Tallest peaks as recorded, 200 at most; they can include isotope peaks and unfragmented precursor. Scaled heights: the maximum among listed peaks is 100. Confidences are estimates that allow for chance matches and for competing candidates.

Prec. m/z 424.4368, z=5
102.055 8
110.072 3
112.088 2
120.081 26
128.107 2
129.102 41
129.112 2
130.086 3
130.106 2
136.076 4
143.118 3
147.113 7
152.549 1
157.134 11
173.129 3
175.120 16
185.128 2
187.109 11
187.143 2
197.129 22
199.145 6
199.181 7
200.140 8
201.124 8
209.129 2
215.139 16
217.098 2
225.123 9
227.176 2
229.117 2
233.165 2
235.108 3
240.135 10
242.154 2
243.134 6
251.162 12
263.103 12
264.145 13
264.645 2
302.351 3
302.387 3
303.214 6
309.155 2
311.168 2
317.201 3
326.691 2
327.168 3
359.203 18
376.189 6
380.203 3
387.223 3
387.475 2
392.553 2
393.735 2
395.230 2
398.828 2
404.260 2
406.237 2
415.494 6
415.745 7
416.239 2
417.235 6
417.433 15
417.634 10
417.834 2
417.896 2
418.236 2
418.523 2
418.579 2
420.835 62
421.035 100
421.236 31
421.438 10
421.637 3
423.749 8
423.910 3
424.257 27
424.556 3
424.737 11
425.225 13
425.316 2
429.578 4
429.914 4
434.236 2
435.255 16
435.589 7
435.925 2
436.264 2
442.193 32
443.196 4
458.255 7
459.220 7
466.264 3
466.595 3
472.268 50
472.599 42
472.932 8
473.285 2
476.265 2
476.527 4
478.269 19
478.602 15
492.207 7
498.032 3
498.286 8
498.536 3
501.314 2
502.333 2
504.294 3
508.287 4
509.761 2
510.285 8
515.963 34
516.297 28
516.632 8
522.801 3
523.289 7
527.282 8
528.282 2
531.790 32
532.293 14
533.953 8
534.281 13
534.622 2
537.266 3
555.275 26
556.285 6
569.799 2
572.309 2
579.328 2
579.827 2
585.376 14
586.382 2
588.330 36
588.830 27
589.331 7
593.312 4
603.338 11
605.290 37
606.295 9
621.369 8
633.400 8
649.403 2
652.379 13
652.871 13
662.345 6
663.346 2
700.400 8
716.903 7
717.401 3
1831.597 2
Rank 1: ESKDILEKLFEREPTKR (confidence 99%)
Modifications: none
Theoretical neutral mass: 2117.1481 Da
Error: -0.2 ppm
Protein match: Protein kinase C delta type (PRKCD, Q05655)
Organism: Homo sapiens
Observed mass: 2117.148 Da
Order not shown by the fragments: E1-I5, R12-E13
Assignments:
a1 102.055
imm(R-NH3) 112.088
imm(F) 120.081
imm(R) 129.112
y1 175.120
int IL-CO 199.181
int DI-CO 201.124
int LE-CO 215.139
int LE-H2O 225.123
int IL 227.176
int DI 229.117
y4-H2O^2 242.154
int LE 243.134
y4^2 251.162
y2 303.214
b3-H2O 327.168
y9^3 392.553
y6^2 393.735
y3 404.260
precursor-H2O^5 420.835
precursor-NH3^5 421.035
precursor-NH3^5+i 421.236
precursor-NH3^5+2i 421.438
precursor-NH3^5+3i 421.637
y10^3 435.255
y10^3+i 435.589
y10^3+2i 435.925
b4-H2O 442.193
b4-H2O+i 443.196
y7^2 458.255
b8^2 472.268
y11^3 478.269
y11^3+i 478.602
y4 501.314
y12^3 515.963
y12^3+i 516.297
y12^3+2i 516.632
y8^2 531.790
y8^2+i 532.293
b5-H2O 555.275
b14^3 572.309
y9-H2O^2 579.328
y9-NH3^2 579.827
y9^2 588.330
y9^2+i 588.830
y9^2+2i 589.331
y10^2 652.379
y11^2 716.903
y11^2+i 717.401

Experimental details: The material is from Homo sapiens. The sample: material: cultured breast cancer cells. Digested with trypsin. The data were collected using HCD fragmentation.